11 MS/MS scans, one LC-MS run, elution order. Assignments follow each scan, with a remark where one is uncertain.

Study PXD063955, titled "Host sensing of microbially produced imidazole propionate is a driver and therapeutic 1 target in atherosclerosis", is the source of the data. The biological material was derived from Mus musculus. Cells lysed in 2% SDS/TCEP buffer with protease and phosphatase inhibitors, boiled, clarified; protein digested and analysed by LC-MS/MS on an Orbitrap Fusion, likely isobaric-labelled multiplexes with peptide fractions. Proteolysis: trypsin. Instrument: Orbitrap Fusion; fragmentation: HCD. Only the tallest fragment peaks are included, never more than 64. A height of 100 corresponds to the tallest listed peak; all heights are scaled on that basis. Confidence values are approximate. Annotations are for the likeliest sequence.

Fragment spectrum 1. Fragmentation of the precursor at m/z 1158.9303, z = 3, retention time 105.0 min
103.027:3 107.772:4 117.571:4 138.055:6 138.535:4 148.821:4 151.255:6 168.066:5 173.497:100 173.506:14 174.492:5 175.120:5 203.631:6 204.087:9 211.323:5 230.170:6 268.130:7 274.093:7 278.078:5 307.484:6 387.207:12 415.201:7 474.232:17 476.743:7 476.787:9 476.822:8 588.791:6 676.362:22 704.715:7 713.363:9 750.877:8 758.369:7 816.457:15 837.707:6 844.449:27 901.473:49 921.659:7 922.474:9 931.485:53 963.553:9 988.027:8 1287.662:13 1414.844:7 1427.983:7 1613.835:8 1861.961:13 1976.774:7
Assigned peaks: y1 (175.120); int. GPP[+15.9949] (268.130); int. PP[+15.9949]GF (415.201); y4 (474.232); b4 (676.362); a6 (816.457); b6 (844.449); b7 (901.473); y16-H2O(2+) (922.474); y16(2+) (931.485); y6 (963.553); y17(2+) (988.027); y23(2+) (1287.662); b14 (1613.835); y16 (1861.961)
Leading candidate: [+304.2071]-GEQGPAGPP[+15.9949]GFQGLP[+15.9949]GPSGTTGEVGK[+304.2071]P[+15.9949]GER
Match confidence: 35%

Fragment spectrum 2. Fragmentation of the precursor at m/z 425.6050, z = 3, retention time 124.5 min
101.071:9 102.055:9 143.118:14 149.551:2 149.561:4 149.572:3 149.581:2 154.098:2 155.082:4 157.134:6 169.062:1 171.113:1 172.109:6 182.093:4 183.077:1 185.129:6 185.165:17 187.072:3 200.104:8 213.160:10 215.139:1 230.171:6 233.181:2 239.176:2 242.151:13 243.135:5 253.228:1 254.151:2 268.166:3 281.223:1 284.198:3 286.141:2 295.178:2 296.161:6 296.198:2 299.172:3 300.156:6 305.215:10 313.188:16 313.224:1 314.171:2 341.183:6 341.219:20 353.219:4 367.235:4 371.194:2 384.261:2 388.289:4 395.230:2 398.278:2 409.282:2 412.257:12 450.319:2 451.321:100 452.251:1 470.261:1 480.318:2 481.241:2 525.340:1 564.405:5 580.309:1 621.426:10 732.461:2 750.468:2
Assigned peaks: imm Q (101.071); imm E (102.055); int. GL-CO (143.118); int. AL-CO (157.134); int. EG-H2O (169.062); int. GL (171.113); int. QA-CO (172.109); int. AL (185.129); a2 (185.165); int. EG (187.072); int. QA (200.104); b2 (213.160); int. LE-CO (215.139); int. LQ (242.151); int. LE (243.135); int. ALE-H2O (296.161); int. LEG (300.156); intact tag (305.215); int. LQA (313.188); a3 (313.224); int. ALE (314.171); b3 (341.219); int. ALEG (371.194); a4 (384.261); b4-NH3 (395.230); b4 (412.257); y1 (451.321); b5 (525.340); y2 (564.405); y3 (621.426); y4-H2O (732.461); y4 (750.468)
Leading candidate: VLQALEGLK[+304.2071]
Match confidence: 99%

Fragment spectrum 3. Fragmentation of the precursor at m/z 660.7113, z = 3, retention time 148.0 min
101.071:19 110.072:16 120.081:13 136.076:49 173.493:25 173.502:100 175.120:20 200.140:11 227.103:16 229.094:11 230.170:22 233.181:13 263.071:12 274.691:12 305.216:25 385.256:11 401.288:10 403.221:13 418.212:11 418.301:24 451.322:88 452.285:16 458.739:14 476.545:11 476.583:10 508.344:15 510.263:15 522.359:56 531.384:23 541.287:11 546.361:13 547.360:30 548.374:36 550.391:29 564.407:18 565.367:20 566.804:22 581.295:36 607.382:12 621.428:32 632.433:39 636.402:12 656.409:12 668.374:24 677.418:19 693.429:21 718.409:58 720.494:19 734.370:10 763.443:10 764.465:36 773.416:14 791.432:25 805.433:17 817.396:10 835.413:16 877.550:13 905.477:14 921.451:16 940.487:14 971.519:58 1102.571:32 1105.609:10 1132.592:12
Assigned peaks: imm Q (101.071); imm H (110.072); imm F (120.081); y1 (175.120); intact tag (305.216); y3 (385.256); y7(2+) (403.221); b1 (452.285); y8-H2O(2+) (458.739); b2-H2O (547.360); b2 (565.367); y6 (668.374); b3 (693.429); b4 (764.465); y7 (805.433); b5 (877.550); y10 (1102.571)
Leading candidate: [+304.2071]-FLQALPAEHGPEPLR picked at isotope +1
Match confidence: 90%

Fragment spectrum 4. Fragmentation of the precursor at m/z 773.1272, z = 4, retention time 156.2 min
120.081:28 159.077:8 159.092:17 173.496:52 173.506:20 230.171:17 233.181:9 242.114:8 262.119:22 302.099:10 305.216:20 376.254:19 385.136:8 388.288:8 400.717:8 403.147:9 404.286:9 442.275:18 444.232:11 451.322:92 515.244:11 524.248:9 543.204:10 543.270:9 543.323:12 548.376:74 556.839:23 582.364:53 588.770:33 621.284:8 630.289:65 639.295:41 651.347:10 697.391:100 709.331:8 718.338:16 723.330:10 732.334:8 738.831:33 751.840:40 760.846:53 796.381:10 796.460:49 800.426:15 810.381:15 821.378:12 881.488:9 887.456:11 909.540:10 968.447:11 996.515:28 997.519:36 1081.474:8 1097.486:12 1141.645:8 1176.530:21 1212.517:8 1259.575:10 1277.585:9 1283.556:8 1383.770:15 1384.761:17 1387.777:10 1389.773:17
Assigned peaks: int. TG (159.077); imm W (159.092); int. N[+0.9840]GE (302.099); intact tag (305.216); b4(2+) (400.717); int. N[+0.9840]GET (403.147); b1 (442.275); b5(2+) (444.232); y1 (451.322); b6-H2O(2+) (515.244); b6(2+) (524.248); b2 (543.323); y2 (582.364); b7(2+) (588.770); b8-H2O(2+) (630.289); b8(2+) (639.295); y3 (697.391); b9-H2O(2+) (723.330); b9(2+) (732.334); b10-H2O(2+) (751.840); b10(2+) (760.846); y4 (796.460); b4 (800.426); b11(2+) (810.381); b5 (887.456); y5 (909.540); b17-H2O(2+) (1081.474); b7 (1176.530); b8-H2O (1259.575); b8 (1277.585)
Leading candidate: [+304.2071]-HTQESC[+57.0215]ETWGVN[+0.9840]GETGTLVDMK[+304.2071] picked at isotope +1
Match confidence: 85%

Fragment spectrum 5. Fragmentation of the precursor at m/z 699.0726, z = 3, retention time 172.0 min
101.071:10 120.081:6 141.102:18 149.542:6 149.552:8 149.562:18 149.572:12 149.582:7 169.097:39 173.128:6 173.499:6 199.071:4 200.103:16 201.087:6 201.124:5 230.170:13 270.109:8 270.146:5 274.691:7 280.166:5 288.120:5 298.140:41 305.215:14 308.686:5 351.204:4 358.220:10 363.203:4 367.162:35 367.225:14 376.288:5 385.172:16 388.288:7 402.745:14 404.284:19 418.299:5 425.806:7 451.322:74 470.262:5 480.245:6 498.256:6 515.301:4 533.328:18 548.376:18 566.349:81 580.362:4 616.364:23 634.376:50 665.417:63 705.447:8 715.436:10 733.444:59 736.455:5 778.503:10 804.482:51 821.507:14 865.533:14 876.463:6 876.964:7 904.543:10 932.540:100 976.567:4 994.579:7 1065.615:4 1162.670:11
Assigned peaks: imm Q (101.071); int. PA-CO (141.102); int. PA (169.097); int. TV-CO (173.128); int. AQ (200.103); int. AE (201.087); int. TV (201.124); int. AES-H2O (270.109); int. AES (288.120); int. PAE (298.140); intact tag (305.215); a1 (376.288); int. PAES (385.172); b1 (404.284); y1 (451.322); int. PAESL (498.256); b2 (533.328); y2 (566.349); b3-H2O (616.364); b3 (634.376); y3 (665.417); a4 (705.447); b4-H2O (715.436); b4 (733.444); y4 (778.503); b5 (804.482); y5 (865.533); a6 (904.543); b6 (932.540); y6-H2O (976.567); y6 (994.579); y7 (1065.615); y8 (1162.670)
Leading candidate: [+304.2071]-VETVAQPAESLVDK[+304.2071] picked at isotope +1
Match confidence: 99%

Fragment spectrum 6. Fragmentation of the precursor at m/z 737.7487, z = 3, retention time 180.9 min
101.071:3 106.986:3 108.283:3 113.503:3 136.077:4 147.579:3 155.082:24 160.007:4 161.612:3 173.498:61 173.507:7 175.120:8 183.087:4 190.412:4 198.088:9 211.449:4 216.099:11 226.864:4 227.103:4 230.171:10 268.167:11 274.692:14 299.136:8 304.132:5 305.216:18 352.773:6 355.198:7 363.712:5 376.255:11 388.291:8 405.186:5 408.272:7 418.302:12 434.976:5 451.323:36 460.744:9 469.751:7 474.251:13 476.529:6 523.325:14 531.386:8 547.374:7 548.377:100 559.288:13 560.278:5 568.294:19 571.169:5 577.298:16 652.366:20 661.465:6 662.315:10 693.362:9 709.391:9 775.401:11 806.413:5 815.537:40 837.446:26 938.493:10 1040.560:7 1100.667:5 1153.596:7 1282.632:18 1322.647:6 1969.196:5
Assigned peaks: imm Q (101.071); int. PG (155.082); int. TN-H2O (198.088); int. TN (216.099); int. IPG (268.167); y2(2+) (274.692); intact tag (305.216); b1 (376.255); y5(2+) (408.272); y1 (451.323); b2 (523.325); y2 (548.377); b3 (652.366); y3 (661.465); b4 (709.391); y5 (815.537); b5 (837.446); b6 (938.493); b8 (1153.596); b9 (1282.632)
Leading candidate: [+304.2071]-AFEGQTNTEIPGLPK[+304.2071] picked at isotope +1
Match confidence: 99%

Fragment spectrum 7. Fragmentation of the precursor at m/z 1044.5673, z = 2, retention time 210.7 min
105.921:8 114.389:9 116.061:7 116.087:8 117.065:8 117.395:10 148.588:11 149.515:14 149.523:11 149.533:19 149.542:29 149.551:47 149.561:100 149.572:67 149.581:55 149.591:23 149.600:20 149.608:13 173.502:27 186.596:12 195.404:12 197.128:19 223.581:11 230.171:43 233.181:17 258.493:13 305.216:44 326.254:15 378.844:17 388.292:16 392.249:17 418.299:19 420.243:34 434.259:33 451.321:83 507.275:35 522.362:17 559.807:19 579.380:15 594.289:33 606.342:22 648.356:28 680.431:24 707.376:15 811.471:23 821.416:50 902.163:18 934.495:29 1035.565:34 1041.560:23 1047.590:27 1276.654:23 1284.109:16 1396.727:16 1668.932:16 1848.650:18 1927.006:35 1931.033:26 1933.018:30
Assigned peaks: intact tag (305.216); b1 (434.259); y1 (451.321); y2 (579.380); b2 (594.289); y3 (680.431); b3 (707.376); y4 (811.471); b4 (821.416); b5 (934.495); b6 (1047.590); b8 (1276.654)
Leading candidate: [+304.2071]-EC[+57.0215]LNLLNDMTQK[+304.2071] picked at isotope +1
Match confidence: 99%

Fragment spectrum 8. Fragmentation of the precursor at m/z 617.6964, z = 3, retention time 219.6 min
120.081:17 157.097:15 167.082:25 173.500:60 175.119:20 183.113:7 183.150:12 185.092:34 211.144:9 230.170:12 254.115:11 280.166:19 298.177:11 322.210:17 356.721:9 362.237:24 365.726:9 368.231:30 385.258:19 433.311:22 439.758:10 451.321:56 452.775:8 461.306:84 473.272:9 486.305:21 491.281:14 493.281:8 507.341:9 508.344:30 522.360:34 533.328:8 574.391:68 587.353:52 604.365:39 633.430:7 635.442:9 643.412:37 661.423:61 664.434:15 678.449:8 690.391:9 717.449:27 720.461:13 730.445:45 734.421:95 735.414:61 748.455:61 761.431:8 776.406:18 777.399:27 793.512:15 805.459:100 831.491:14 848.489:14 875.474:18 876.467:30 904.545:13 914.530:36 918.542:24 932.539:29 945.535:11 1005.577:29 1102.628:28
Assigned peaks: imm F (120.081); int. SP-CO (157.097); int. SP-H2O (167.082); y1 (175.119); int. PI-CO (183.150); int. SP (185.092); int. PI (211.144); int. PSL-H2O (280.166); int. PSL (298.177); b1 (362.237); y3-NH3 (368.231); y3 (385.258); a2 (433.311); b2 (461.306); y4 (486.305); b3 (574.391); y5 (587.353); a4 (633.430); b4-H2O (643.412); b4 (661.423); a5 (720.461); b5-H2O (730.445); y6 (734.421); b5 (748.455); y7 (805.459); a7 (904.545); b7-H2O (914.530); y8 (918.542); b7 (932.539); y9 (1005.577); y10 (1102.628)
Leading candidate: [+304.2071]-GVLSSPSLAFTTPIR picked at isotope +1
Match confidence: 99%

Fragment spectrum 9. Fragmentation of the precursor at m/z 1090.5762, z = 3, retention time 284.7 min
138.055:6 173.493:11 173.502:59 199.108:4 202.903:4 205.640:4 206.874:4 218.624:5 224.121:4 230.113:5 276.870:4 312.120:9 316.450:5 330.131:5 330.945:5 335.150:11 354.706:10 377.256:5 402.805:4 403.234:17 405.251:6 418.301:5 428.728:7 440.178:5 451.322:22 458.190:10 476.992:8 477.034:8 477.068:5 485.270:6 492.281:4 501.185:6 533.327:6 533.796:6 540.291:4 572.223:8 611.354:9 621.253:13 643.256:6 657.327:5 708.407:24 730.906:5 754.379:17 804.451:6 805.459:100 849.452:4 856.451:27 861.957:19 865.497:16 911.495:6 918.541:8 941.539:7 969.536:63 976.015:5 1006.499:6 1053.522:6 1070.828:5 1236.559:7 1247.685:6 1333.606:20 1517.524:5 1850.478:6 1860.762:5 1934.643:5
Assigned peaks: int. PT (199.108); y3(2+) (354.706); y4(2+) (403.234); int. LPPP (405.251); b1 (418.301); b5(2+) (428.728); y1 (451.322); b6(2+) (485.270); int. PPPIS (492.281); b2 (533.327); b7(2+) (533.796); int. PTMLP (540.291); y2 (611.354); int. PPISFD (657.327); y3 (708.407); b11(2+) (730.906); b12(2+) (804.451); y4 (805.459); b5 (856.451); b13(2+) (861.957); b14(2+) (911.495); y5 (918.541); a6 (941.539); b6 (969.536); b15(2+) (976.015); y8 (1247.685)
Leading candidate: [+304.2071]-LDGHELPPPISFDVEAPTMLPPC[+57.0215]K[+304.2071] picked at isotope +1
Match confidence: 99%

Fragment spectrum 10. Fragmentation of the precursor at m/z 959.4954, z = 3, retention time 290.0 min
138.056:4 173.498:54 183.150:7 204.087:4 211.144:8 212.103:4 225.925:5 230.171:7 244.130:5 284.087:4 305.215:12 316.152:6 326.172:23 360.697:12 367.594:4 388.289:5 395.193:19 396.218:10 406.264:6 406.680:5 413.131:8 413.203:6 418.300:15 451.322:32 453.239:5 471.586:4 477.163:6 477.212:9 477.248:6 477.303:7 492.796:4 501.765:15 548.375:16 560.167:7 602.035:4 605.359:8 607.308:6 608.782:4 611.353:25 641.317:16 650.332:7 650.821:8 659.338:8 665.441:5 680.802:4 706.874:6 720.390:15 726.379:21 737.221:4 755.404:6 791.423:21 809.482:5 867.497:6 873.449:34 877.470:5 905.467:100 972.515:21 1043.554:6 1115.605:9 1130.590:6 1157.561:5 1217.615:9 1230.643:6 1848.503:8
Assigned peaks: int. PL-CO (183.150); int. PL (211.144); int. NP (212.103); intact tag (305.215); int. LDS (316.152); int. PLD (326.172); b1 (406.264); int. PLDS (413.203); y1 (451.322); b2 (477.303); b3 (605.359); y2 (611.353); int. PLDSID (641.317); b4 (720.390); y3 (726.379); b5 (791.423); y4 (873.449); a6 (877.470); b6 (905.467); y5 (972.515); y6 (1043.554); b8 (1115.605); y7 (1130.590); y8 (1217.615); b9 (1230.643)
Leading candidate: [+304.2071]-TAQDANPLDSIDLSSAVFDC[+57.0215]K[+304.2071] picked at isotope +1
Match confidence: 99%

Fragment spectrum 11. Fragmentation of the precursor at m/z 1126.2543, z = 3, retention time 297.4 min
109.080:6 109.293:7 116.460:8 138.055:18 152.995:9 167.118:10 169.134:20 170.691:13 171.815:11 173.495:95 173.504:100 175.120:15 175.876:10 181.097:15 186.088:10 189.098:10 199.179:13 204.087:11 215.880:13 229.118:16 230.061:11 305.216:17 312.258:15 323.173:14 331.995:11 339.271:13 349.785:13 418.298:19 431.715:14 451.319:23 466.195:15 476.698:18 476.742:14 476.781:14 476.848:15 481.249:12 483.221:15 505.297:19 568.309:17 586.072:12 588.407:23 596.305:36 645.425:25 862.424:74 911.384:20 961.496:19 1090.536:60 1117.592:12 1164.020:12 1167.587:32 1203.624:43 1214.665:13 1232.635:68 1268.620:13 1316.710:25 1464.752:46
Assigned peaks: y1 (175.120); intact tag (305.216); int. PN[+0.9840]GVN (483.221); int. PN[+0.9840]GVNI (596.305); b6 (862.424); b7 (961.496); b8 (1090.536); y9 (1167.587); b9 (1203.624); y10 (1268.620); b10 (1316.710); y12 (1464.752)
Leading candidate: [+304.2071]-EEGGGQVELIPN[+0.9840]GVNIPVTPQNVYEYVR picked at isotope +1
Match confidence: 65%
Also possible: [+304.2071]-EEGGGQVELIPNGVNIPVTPQNVYEYVR picked at isotope +2 (10%); [+304.2071]-EEGGGQVELIPNGVN[+0.9840]IPVTPQNVYEYVR picked at isotope +1 (10%)
Deamidation and a 13C precursor both add about 1 Da.